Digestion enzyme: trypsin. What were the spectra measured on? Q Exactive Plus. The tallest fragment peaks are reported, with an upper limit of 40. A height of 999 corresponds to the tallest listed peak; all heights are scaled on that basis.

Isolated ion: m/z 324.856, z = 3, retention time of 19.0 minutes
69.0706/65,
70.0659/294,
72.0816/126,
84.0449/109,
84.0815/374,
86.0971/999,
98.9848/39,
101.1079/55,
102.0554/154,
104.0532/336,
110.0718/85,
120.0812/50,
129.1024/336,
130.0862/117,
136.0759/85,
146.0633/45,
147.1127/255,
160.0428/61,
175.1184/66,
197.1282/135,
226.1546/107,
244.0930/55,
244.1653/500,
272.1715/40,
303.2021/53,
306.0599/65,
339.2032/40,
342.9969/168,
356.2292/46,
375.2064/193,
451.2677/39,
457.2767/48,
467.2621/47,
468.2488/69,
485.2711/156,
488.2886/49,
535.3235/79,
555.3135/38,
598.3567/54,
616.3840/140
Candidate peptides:
1. KINELMPK | almost certain
Modifications: none
Formula: C43H77N11O12S
Calculated monoisotopic mass: 971.5474 Da
Share of listed intensity explained: 76%
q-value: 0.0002
Precursor neutral mass: 971.546 Da
Residues whose order the peaks leave open: K1-N3
Identified fragments: 70.07 [immonium P] | 84.04 [immonium E-H2O] | 84.08 [immonium K-NH3] | 86.10 [immonium L/I] | 101.11 [a1] | 102.06 [immonium E] | 104.05 [immonium M] | 129.10 [y1-H2O] | 130.09 [y1-NH3] | 147.11 [y1] | 226.15 [y2-H2O] | 244.09 [internal-NE] | 244.17 [y2] | 339.20 [b3-NH3] | 356.23 [b3] | 375.21 [y3] | 457.28 [a4] | 467.26 [b4-H2O] | 468.25 [b4-NH3] | 485.27 [b4] | 488.29 [y4] | 598.36 [b5]